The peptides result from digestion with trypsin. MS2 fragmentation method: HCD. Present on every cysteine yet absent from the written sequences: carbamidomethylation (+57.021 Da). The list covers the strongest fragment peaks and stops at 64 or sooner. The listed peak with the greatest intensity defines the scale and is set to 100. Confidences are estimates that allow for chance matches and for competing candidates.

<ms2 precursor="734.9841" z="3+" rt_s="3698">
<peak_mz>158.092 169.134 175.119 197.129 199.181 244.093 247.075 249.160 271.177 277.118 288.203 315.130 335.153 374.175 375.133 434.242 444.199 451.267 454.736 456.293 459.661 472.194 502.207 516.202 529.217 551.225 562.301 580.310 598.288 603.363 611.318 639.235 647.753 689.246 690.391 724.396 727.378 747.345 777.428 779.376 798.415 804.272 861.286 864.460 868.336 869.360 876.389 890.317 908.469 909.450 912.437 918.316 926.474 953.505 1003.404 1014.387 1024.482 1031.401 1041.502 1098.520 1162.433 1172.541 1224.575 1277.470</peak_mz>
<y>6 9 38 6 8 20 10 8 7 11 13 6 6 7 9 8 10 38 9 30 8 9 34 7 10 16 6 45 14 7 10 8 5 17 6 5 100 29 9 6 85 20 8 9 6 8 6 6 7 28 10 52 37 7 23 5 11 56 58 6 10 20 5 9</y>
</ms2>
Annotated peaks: 727.378 y5; 798.415 y6; 1041.502 y8; 1031.401 b10; 918.316 b9; 580.310 y4; 175.119 y1; 451.267 y3; 926.474 y7; 909.450 y7-NH3; 1003.404 a10; 1172.541 y9; 804.272 b7; 244.093 DQ internal; 689.246 b6; 288.203 y2; 1024.482 y8-NH3; 277.118 FE internal; 444.199 a4; 1162.433 b11; 529.217 b5; 247.075 MD internal; 1277.470 b12; 454.736 y7-H2O 2+; 375.133 MDQ internal; 472.194 b4; 639.235 b12 2+; 434.242 y3-NH3; 459.661 b9 2+; 271.177 y2-NH3; 516.202 b10 2+; 908.469 y7-H2O; 868.336 b16-NH3 2+; 315.130 DQA internal; 890.317 a9; 562.301 y4-H2O; 158.092 y1-NH3
Interpretation: YGNHGCN[+0.9840]GGLMDQAFEYIR
How sure: confident
Could also be: none
Modified residues: deamidation on N7; Calculated monoisotopic mass: 2201.9259 Da; Explained intensity: 75%; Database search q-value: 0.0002; Precursor neutral mass: 2201.930 Da; Stretches of unproven order: Y1-H4